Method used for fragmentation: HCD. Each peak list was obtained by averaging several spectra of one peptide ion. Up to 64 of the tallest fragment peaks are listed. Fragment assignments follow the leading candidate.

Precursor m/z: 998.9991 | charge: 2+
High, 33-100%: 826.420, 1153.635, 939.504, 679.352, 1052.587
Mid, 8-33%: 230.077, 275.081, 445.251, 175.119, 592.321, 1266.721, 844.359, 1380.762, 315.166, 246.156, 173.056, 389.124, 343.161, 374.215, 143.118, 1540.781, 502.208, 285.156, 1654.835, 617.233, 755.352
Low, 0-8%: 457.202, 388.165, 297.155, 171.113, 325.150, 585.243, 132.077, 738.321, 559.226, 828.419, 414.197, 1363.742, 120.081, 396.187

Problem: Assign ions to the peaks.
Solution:
* 175.119 = y1
* 246.156 = y2
* 374.215 = y3
* 445.251 = y4
* 592.321 = y5
* 679.352 = y6
* 826.420 = y7
* 939.504 = y8
* 1052.587 = y9
* 1153.635 = y10
* 1266.721 = y11
* 1380.762 = y12
* 1540.781 = y13
* 1654.835 = y14
* 173.056 = b1
* 230.077 = b2
* 343.161 = b3
* 457.202 = b4
* 617.233 = b5
* 844.359 = b7
* 1363.742 = y12-NH3
* 325.150 = b3-H2O
* 315.166 = a3
* 143.118 = internal GI-CO
* 171.113 = internal GI
* 275.081 = internal NC[+57.0215]
* 285.156 = internal GIN
* 388.165 = internal INC[+57.0215]
* 389.124 = internal NC[+57.0215]N
* 502.208 = internal INC[+57.0215]N
* 120.081 = imm F

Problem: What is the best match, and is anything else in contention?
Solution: [+43.0058]-EGINC[+57.0215]NLTLLFSFAQAR [99%]

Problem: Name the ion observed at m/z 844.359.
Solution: m/z 844.359, ion b7, the first 7 residues (EGINCNL), charge 1+.